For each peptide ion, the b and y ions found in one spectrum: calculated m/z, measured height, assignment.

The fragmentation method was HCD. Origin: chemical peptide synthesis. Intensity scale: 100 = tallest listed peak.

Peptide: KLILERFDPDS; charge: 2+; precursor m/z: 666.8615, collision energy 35
106.050	2	y1
221.077	5	y2
242.186	22	b2
318.130	43	y3
355.270	19	b3
433.157	3	y4
468.354	5	b4
508.300	21	b8²⁺
614.340	10	b10²⁺
736.326	12	y6
753.498	5	b6
865.369	26	y7
900.567	2	b7
978.453	67	y8
1015.594	47	b8
1091.537	100	y9
1204.621	47	y10

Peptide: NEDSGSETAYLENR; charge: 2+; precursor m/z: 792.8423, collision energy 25
175.119	7	y1
244.093	100	b2
289.162	37	y2
359.120	42	b3
418.204	63	y3
446.152	31	b4
503.173	11	b5
531.289	82	y4
590.205	13	b6
613.786	2	y11²⁺
671.299	7	y12²⁺
694.352	89	y5
719.248	14	b7
735.821	7	y13²⁺
765.389	63	y6
820.296	12	b8
866.437	83	y7
891.333	13	b9
995.479	47	y8
1054.396	13	b10
1082.511	40	y9
1139.533	65	y10
1167.480	7	b11
1226.565	67	y11
1296.523	4	b12
1341.592	86	y12

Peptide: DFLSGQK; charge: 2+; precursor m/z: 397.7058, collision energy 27
147.113	8	y1
263.103	43	b2
266.658	2	y5²⁺
275.171	9	y2
332.193	18	y3
340.192	2	y6²⁺
376.187	3	b3
419.225	82	y4
532.309	100	y5
679.377	1	y6

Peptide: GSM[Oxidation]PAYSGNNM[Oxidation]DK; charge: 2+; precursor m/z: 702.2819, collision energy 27
262.140	2	y2
292.096	21	b3
389.149	2	b4
460.186	9	b5
523.218	2	y4
556.737	37	y10²⁺
623.249	6	b6
630.255	21	y11²⁺
637.261	2	y5
694.282	12	y6
710.281	2	b7
781.315	31	y7
944.378	25	y8
1015.415	7	y9
1112.468	100	y10

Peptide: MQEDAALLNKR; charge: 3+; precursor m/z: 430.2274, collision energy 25
175.119	6	y1
260.106	20	b2
265.674	4	y4²⁺
303.214	3	y2
322.216	8	y5²⁺
357.735	6	y6²⁺
389.149	2	b3
393.253	21	y7²⁺
417.257	23	y3
450.767	19	y8²⁺
504.176	2	b4
515.288	100	y9²⁺
530.341	35	y4
575.213	3	b5
579.317	62	y10²⁺
643.425	21	y5
646.250	6	b6
714.462	11	y6
759.334	2	b7
785.499	5	y7
900.526	5	y8

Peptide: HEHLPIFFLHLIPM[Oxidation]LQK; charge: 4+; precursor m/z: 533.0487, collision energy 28
147.113	11	y1
202.587	10	b3²⁺
259.130	26	b4²⁺
267.109	19	b2
275.171	4	y2
307.656	33	b5²⁺
316.675	13	y5²⁺
364.198	18	b6²⁺
388.255	6	y3
404.168	90	b3
424.561	33	b10³⁺
437.732	10	b7²⁺
462.256	30	b11³⁺
498.289	12	y8²⁺
499.950	6	b12³⁺
511.266	24	b8²⁺
517.252	79	b4
532.301	3	b13³⁺
535.291	1	y4
538.314	89	y13³⁺
554.831	7	y9²⁺
567.808	10	b9²⁺
576.009	3	y14³⁺
581.313	1	b14³⁺
628.365	12	y10²⁺
632.344	100	y5
636.338	25	b10²⁺
692.880	15	b11²⁺
701.899	69	y11²⁺
727.389	6	b6
745.428	28	y6
749.422	11	b12²⁺
758.441	23	y12²⁺
806.968	56	y13²⁺
858.512	20	y7
871.466	5	b14²⁺
874.457	4	b7
995.571	11	y8
996.561	6	y16²⁺
1021.525	4	b8
1108.655	2	y9
1134.609	6	b9

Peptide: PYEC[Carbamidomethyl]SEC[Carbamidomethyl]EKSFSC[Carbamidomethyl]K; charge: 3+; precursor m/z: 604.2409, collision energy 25
147.113	5	y1
261.123	22	b2
307.143	4	y2
378.689	4	y6²⁺
390.166	10	b3
394.175	5	y3
523.226	8	y8²⁺
541.244	3	y4
550.197	3	b4
587.747	2	y9²⁺
628.276	16	y5
631.263	9	y10²⁺
635.739	2	b10²⁺
637.229	2	b5
711.278	36	y11²⁺
752.790	1	b12²⁺
756.371	6	y6
766.271	4	b6
775.800	100	y12²⁺
832.805	1	b13²⁺
857.331	73	y13²⁺
885.413	3	y7
926.302	2	b7
1045.444	3	y8
1055.344	3	b8
1261.519	2	y10

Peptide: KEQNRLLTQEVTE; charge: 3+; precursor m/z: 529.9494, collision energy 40
148.060	100	y1
249.108	76	y2
258.145	3	b2
328.677	3	b5²⁺
385.219	4	b6²⁺
441.761	9	b7²⁺
492.285	15	b8²⁺
556.315	23	b9²⁺
620.836	37	b10²⁺
656.347	11	b5
720.894	7	b12²⁺
769.432	6	b6
882.516	12	b7
1111.622	6	b9
1240.664	8	b10

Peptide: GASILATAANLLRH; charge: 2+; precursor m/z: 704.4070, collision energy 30
129.066	2	b2
156.077	19	y1
216.098	20	b3
312.178	19	y2
329.182	31	b4
425.262	15	y3
442.266	13	b5
448.259	5	y8²⁺
483.778	7	y9²⁺
513.303	8	b6
538.346	5	y4
540.320	17	y10²⁺
596.862	8	y11²⁺
614.351	4	b7
640.378	10	y12²⁺
652.389	18	y5
685.388	2	b8
723.426	36	y6
756.425	2	b9
794.463	42	y7
895.511	79	y8
966.548	100	y9
1079.632	54	y10
1192.716	2	y11
1252.737	14	b13

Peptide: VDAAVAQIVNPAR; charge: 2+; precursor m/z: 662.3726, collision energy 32
175.119	6	y1
215.103	21	b2
286.140	43	b3
343.209	17	y3
357.177	50	b4
456.245	9	b5
457.252	22	y4
527.282	4	b6
556.320	35	y5
655.341	4	b7
669.404	28	y6
768.425	3	b8
797.463	41	y7
868.500	100	y8
967.568	34	y9
1038.605	10	y10
1109.643	5	y11
1224.670	2	y12

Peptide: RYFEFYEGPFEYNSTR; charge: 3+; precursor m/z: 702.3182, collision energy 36
175.119	27	y1
276.167	6	y2
363.199	11	y3
467.240	4	b3
477.242	38	y4
507.238	17	y8²⁺
518.232	4	b7²⁺
596.283	70	b4
640.305	89	y5
743.351	100	b5
769.348	76	y6
906.414	49	b6
916.416	70	y7
1013.469	38	y8
1035.457	42	b7
1070.490	49	y9
1092.479	56	b8
1199.533	15	y10

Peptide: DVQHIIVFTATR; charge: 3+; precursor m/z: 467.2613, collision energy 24
175.119	6	y1
215.103	8	b2
224.629	8	y4²⁺
276.167	9	y2
297.156	2	b5²⁺
298.164	20	y5²⁺
347.204	42	y3
347.698	4	y6²⁺
353.698	9	b6²⁺
403.232	7	b7²⁺
448.251	88	y4
480.220	17	b4
527.290	1	b9²⁺
529.311	2	y9²⁺
593.304	64	b5
595.320	100	y5
694.388	39	y6
706.388	83	b6
805.457	51	b7
807.472	9	y7
920.556	3	y8
952.525	7	b8